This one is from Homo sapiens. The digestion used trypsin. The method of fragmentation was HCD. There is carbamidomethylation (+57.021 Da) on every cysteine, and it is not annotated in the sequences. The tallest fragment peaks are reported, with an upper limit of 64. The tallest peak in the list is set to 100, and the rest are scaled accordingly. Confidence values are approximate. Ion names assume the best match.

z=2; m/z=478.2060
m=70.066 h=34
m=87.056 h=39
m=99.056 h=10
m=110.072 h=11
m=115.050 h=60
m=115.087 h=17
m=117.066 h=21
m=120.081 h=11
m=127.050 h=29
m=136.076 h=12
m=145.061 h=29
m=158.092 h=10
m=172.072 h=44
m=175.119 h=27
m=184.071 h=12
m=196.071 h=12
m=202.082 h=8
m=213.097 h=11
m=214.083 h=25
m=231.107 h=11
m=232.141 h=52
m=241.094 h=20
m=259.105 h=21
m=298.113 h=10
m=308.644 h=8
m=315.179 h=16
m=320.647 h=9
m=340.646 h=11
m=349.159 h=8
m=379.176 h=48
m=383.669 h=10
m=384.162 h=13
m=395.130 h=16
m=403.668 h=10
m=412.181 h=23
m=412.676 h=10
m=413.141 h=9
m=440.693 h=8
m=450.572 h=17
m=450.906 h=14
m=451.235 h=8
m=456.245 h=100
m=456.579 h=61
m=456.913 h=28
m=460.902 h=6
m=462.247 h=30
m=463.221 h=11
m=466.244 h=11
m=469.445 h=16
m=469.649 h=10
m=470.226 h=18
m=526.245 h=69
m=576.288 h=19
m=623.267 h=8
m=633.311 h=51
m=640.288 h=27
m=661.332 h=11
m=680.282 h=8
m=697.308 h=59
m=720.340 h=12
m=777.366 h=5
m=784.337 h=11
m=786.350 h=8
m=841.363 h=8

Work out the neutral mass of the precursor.
Taking the proton mass 1.00728 off the m/z and then multiplying by 2 gives 954.397 Da.

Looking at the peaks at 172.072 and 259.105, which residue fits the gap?
The residue matching the gap of 87.033 is serine (S), residue mass 87.032.

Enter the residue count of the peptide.
10 amino acid residues.

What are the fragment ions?
175.119: y1 +R
232.141: y2 +G
379.176: y3 +M(+15.99)
526.245: y4 +F
640.288: y5 +N
320.647: y5++
697.308: y6 +G
349.159: y6++
784.337: y7 +S
841.363: y8 +G
115.050: b2 +GG
172.072: b3 +G
259.105: b4 +S
158.092: y1-NH3
315.179: y3-CH4SO
462.247: y4-CH4SO
576.288: y5-CH4SO
623.267: y5-NH3
633.311: y6-CH4SO
680.282: y6-NH3
340.646: y6-NH3++
720.340: y7-CH4SO
383.669: y7-H2O++
384.162: y7-NH3++
777.366: y8-CH4SO
412.181: y8-H2O++
412.676: y8-NH3++
440.693: y9-H2O++
241.094: b4-H2O
298.113: b5-H2O
413.141: b6-NH3
87.056: a2
231.107: a4
117.066: int GS-CO
127.050: int GS-H2O
145.061: int GS
184.071: int GGS-H2O
202.082: int GGS
120.081: immonium F

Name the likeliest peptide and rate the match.
1. GGGSGNFM(+15.99)GR (confidence 0.99)

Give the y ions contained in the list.
y1, y2, y3, y4, y5, y6, y7 and y8.

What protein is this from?
Heterogeneous nuclear ribonucleoprotein A3 (HNRNPA3, P51991), residues 217 to 226.

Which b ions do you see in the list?
b2, b3 and b4.